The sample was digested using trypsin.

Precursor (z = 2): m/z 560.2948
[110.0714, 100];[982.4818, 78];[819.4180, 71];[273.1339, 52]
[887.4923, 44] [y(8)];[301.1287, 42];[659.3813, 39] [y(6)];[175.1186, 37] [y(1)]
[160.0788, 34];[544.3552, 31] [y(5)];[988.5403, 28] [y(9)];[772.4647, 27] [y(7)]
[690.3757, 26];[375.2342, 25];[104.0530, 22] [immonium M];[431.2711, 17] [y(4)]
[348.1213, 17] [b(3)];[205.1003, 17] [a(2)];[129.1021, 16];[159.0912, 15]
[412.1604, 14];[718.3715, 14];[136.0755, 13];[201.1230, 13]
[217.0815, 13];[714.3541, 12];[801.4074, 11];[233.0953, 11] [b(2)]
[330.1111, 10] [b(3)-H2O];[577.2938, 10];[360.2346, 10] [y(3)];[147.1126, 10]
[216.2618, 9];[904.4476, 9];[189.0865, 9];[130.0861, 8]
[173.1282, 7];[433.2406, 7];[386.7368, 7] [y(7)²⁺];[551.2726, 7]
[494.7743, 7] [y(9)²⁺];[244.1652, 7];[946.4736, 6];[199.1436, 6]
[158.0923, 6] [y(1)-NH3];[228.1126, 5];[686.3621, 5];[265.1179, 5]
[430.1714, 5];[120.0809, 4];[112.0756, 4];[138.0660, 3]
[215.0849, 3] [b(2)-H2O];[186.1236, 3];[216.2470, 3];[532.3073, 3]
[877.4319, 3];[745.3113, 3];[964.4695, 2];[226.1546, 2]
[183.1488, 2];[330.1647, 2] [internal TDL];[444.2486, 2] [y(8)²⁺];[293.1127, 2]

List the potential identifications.
MTDLDLAGKR, 90% or MTDIDLAGKR, 10%
Leucine and isoleucine cannot be told apart here.
Another precursor seems to contribute: HYELSDSIR (2+, m/z 560.28): b(2) at 301.1287, y(3) at 375.2342, b(3) at 430.1714, y(5) at 577.2938, y(6) at 690.3757, b(6) at 745.3113, y(7) at 819.4180, y(8) at 982.4818